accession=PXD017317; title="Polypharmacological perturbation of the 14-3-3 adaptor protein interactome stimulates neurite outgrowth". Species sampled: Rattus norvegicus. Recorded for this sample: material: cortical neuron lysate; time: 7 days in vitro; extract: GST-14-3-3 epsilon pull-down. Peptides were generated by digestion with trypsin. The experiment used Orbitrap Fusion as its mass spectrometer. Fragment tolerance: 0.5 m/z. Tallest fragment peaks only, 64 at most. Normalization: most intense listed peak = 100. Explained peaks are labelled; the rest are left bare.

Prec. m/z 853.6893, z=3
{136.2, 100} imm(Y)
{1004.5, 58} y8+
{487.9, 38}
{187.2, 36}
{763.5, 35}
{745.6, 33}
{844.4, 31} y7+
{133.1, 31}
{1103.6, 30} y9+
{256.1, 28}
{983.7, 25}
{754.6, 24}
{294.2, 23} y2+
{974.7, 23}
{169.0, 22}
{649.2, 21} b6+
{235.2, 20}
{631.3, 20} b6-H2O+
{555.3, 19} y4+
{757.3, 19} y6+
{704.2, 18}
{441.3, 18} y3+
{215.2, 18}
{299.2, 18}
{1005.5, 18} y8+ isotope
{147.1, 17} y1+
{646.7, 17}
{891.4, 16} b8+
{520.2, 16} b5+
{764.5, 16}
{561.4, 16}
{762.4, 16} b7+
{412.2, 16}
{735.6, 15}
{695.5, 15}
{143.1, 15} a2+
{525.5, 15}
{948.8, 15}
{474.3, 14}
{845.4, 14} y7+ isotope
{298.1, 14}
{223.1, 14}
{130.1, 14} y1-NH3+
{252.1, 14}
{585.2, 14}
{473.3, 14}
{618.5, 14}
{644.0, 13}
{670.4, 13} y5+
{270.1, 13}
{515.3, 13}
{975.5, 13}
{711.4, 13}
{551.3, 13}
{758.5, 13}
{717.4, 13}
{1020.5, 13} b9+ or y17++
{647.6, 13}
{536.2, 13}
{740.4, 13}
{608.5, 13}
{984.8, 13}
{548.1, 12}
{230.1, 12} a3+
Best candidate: IGSM[+15.9949]DELEEGESYVC[+57.0215]SSDNFFK [very strong, 99%]
Chemical formula: C108H159N25O43S2
Theoretical neutral mass: 2558.0465 Da
Error: -0.2 ppm
Intensity explained: 40%
Bond coverage: 13 of 21
From protein: Neuronal migration protein doublecortin (Dcx, Q9ESI7)
Protein positions: 113-134
Species: Rattus norvegicus